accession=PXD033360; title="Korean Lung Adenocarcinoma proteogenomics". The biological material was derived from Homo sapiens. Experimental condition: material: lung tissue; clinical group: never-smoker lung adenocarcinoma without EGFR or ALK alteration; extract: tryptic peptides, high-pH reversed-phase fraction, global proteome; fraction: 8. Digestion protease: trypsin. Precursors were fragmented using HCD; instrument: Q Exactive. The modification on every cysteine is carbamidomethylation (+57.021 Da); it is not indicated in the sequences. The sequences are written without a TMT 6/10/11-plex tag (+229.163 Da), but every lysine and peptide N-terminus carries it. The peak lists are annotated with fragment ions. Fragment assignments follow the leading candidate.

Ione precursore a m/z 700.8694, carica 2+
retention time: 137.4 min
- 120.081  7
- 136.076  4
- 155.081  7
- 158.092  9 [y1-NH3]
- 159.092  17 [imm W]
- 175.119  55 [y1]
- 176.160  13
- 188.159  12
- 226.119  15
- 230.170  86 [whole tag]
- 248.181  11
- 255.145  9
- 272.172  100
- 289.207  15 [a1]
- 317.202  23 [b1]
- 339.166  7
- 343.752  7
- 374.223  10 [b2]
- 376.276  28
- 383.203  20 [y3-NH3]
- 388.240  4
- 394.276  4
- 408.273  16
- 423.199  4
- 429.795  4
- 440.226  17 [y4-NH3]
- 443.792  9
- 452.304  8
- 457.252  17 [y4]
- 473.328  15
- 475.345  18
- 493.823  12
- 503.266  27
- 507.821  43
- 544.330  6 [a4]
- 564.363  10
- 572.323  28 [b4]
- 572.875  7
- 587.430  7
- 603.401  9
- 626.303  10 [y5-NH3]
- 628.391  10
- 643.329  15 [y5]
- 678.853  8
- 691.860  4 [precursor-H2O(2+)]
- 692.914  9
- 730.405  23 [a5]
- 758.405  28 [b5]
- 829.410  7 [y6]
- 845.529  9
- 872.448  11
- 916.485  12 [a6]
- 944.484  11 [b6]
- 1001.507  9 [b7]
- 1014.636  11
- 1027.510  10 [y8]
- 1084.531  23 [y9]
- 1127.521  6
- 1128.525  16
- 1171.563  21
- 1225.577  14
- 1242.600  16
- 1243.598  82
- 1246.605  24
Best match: SGPTWWGPQR
Posterior probability: 95%
Formula: C62[13C]4H94N17[15N]O16
Bonds covered: 7 of 9
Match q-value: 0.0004
Measured neutral mass: 1399.724 Da